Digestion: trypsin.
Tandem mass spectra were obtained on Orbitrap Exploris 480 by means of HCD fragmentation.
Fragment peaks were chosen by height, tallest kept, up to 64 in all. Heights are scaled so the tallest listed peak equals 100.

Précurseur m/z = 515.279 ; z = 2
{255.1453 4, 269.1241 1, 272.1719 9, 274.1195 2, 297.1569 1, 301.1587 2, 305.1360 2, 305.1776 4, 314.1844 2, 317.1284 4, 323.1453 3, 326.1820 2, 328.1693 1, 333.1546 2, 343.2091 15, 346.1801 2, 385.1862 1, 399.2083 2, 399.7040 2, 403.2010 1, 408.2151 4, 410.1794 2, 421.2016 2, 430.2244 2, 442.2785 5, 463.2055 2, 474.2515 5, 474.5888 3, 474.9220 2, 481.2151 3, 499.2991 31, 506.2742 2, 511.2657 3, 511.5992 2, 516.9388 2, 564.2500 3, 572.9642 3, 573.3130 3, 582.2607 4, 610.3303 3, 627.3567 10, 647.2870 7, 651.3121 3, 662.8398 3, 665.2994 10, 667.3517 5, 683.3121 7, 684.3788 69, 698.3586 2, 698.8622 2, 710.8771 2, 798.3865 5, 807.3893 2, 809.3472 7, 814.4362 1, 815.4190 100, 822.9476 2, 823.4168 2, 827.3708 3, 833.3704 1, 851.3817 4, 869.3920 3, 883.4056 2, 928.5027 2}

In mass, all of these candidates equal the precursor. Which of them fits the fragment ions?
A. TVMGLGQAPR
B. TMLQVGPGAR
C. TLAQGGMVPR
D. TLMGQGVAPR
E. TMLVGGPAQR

TLMGQGVAPR (D).

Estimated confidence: near certain
Identified fragments:
815.4190,y8
684.3788,y7
499.2991,y5
343.2091,y3
627.3567,y6
272.1719,y2
667.3517,y7-NH3
442.2785,y4
798.3865,y8-NH3
317.1284,internal-MGQ
408.2151,y8++
255.1453,y2-NH3
610.3303,y6-NH3
506.2742,prec-H2O++
399.7040,y8-NH3++
314.1844,y6++
346.1801,b3
928.5027,y9
326.1820,y3-NH3
403.2010,b4
328.1693,b3-H2O
385.1862,b4-H2O